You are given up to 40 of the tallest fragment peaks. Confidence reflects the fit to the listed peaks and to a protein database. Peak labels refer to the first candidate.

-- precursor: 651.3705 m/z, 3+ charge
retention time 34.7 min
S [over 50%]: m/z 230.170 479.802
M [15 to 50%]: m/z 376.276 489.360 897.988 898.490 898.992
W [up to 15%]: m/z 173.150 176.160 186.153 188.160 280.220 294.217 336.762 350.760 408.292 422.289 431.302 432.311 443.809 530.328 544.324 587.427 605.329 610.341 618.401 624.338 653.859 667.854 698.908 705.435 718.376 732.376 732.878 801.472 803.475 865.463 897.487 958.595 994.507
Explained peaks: 376.28 = y1+ +K[TMT6plex], 489.36 = y2+ +L, 618.40 = y3+ +E, 705.44 = y4+ +S, 865.46 = y5+ +C[Carbamidomethyl], 994.51 = y6+ +E, 587.43 = b1+ +[TMT6plex]-K[TMT6plex], 294.22 = b1++, 350.76 = b2++ +L, 422.29 = b3++ +E[Methyl], 958.60 = b4+ +D, 479.80 = b4++, 544.32 = b5++ +E, 624.34 = b6++ +C[Carbamidomethyl], 667.85 = b7++ +S, 732.38 = b8++ +E, 230.17 = whole tag, 732.88 = b8++ M+1
ID: [TMT6plex]-K[TMT6plex]LE[Methyl]DEC[Carbamidomethyl]SELK[TMT6plex]
Reliability: 90%
Modified residues: a TMT 6/10/11-plex tag on the N-terminus, a TMT 6/10/11-plex tag on K1, methylation on E3, carbamidomethylation on C6 and a TMT 6/10/11-plex tag on K10; Theoretical neutral mass: 1951.0905 Da; Mass error: -0.4 ppm; Explained intensity: 65%; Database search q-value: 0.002; Precursor neutral mass: 1951.090 Da; Order not shown by the fragments: none

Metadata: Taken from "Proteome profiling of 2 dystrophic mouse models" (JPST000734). The sample under study is from Mus musculus. Conditions of this sample: strain: C57BL/6 background; material: tibialis anterior muscle; health: mixed: healthy and Duchenne muscular dystrophy models; multiplexed genotypes: wild type, mdx, mdx52 (3 mice each); fraction: IEF fraction 67. Digestion was done with trypsin. Spectra from Q Exactive, fragmentation method HCD.